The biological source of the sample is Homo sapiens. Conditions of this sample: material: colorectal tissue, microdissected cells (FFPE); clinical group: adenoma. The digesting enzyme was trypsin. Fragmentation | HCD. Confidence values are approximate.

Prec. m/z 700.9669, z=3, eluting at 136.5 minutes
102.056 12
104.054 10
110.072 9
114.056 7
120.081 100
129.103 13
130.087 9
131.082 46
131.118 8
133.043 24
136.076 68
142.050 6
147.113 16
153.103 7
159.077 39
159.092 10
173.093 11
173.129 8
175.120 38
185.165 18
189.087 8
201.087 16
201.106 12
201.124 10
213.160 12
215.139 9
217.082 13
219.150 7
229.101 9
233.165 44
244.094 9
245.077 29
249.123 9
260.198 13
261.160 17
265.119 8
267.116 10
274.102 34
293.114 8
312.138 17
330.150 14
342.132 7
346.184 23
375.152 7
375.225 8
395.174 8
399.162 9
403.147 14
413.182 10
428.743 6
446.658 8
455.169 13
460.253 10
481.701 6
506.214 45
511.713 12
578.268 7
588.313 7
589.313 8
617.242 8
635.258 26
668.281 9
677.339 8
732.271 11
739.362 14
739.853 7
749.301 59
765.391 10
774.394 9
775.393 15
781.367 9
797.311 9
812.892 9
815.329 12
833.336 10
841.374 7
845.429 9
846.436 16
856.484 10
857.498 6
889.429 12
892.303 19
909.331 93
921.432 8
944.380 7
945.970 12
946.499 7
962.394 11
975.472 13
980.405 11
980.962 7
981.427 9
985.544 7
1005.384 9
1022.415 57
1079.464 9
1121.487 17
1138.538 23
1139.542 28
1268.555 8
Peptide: SADEPMTTFVLC[Carbamidomethyl]NEC[Carbamidomethyl]GNR
Confidence: confident
Could also be: none found
PTMs: carbamidomethylation on C12 and carbamidomethylation on C15; Elemental formula: C84H133N25O32S3; Error: +3.7 ppm; Explained intensity: 59%; Source protein: Transcription elongation factor A protein 3 (TCEA3, O75764); Neutral mass: 2099.879 Da
Labelled peaks: {"120.081": "immonium F", "909.331": "y7", "749.301": "y6", "1022.415": "y8", "131.082": "a2", "506.214": "y4", "159.077": "b2", "175.120": "y1", "274.102": "b3", "245.077": "DE internal", "635.258": "y5", "133.043": "immonium C(cam)", "346.184": "y3", "892.303": "y7-NH3", "185.165": "VL-CO internal", "1121.487": "y9", "312.138": "PMT-H2O internal", "330.150": "PMT internal", "403.147": "b4", "455.169": "y7++", "217.082": "DE-CO internal", "815.329": "b8-H2O", "102.056": "immonium E", "213.160": "VL internal", "201.106": "PM-CO internal", "511.713": "y8++", "962.394": "b9-H2O", "980.405": "b9", "732.271": "y6-NH3", "833.336": "b8", "104.054": "immonium M", "229.101": "PM internal", "1079.464": "b10", "1005.384": "y8-NH3", "244.094": "NE internal", "249.123": "TF internal", "1268.555": "y10", "446.658": "y7-NH3++", "677.339": "PMTTFV internal", "617.242": "y5-H2O", "578.268": "PMTTF internal", "342.132": "DEP internal", "375.152": "y6++"}